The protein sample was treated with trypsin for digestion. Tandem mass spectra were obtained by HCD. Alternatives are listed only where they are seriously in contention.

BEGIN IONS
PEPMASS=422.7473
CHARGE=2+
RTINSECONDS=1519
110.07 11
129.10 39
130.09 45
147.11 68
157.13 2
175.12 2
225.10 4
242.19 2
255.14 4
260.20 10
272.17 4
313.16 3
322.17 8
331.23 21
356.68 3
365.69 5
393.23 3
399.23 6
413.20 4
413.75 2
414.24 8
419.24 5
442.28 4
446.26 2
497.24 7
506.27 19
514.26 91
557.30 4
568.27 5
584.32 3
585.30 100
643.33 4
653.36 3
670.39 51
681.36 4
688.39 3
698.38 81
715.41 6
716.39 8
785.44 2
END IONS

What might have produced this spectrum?
RLEDALK (0.99)

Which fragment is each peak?
- y1, 147.11
- y2, 260.20
- y3, 331.23
- y4, 446.26
- y6, 688.39
- b3, 399.23
- b4, 514.26
- b5, 585.30
- b6, 698.38
- y1-H2O, 129.10
- y1-NH3, 130.09
- y2-H2O, 242.19
- b4-NH3, 497.24
- b5-NH3, 568.27
- b6-NH3, 681.36
- a5, 557.30
- a6, 670.39
- p-NH3^2, 414.24

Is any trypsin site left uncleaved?
Yes: after R1 (1 in all).